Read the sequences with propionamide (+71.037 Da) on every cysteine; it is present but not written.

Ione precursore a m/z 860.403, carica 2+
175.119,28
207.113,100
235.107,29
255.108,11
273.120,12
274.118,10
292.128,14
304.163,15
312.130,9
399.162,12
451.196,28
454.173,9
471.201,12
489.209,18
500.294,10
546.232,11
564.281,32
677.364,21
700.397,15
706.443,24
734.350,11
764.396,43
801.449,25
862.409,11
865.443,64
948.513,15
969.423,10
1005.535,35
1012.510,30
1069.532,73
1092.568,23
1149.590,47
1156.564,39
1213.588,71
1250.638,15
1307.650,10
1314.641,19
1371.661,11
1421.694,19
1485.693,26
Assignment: SFGGGTGSGFTSLLM[+15.9949]ER 99%
Mods: oxidation on M15; Calculated monoisotopic mass: 1718.7934 Da; Cleavages seen: 15 of 16; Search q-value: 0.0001; Order not fixed by the main ion series: S1-F2
Ions assigned: 175.119 = y1, 207.113 = a2, 235.107 = b2, 273.120 = int GGGT, 274.118 = b3-H2O, 292.128 = b3, 304.163 = y2, 451.196 = y3, 489.209 = b6-H2O, 546.232 = b7-H2O, 564.281 = y4, 677.364 = y5, 700.397 = y6-CH4SO, 734.350 = y15-H2O 2+, 764.396 = y6, 801.449 = y7-CH4SO, 865.443 = y7, 948.513 = y8-CH4SO, 1005.535 = y9-CH4SO, 1012.510 = y8, 1069.532 = y9, 1092.568 = y10-CH4SO, 1149.590 = y11-CH4SO, 1156.564 = y10, 1213.588 = y11, 1250.638 = y12-CH4SO, 1307.650 = y13-CH4SO, 1314.641 = y12, 1371.661 = y13, 1421.694 = y15-CH4SO, 1485.693 = y15

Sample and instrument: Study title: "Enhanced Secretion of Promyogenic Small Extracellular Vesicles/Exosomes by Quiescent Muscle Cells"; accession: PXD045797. The biological source of the sample is Mus musculus. Sample details: strain: C2C12A2 myoblast subclone; material: small extracellular vesicles (exosomes) from culture supernatant; extract: ultracentrifugation exosome pellet, SDS-PAGE in-gel trypsin digest. Proteolytic enzyme: trypsin. Peptides were fragmented with HCD and the spectra were recorded on Orbitrap Exploris 240.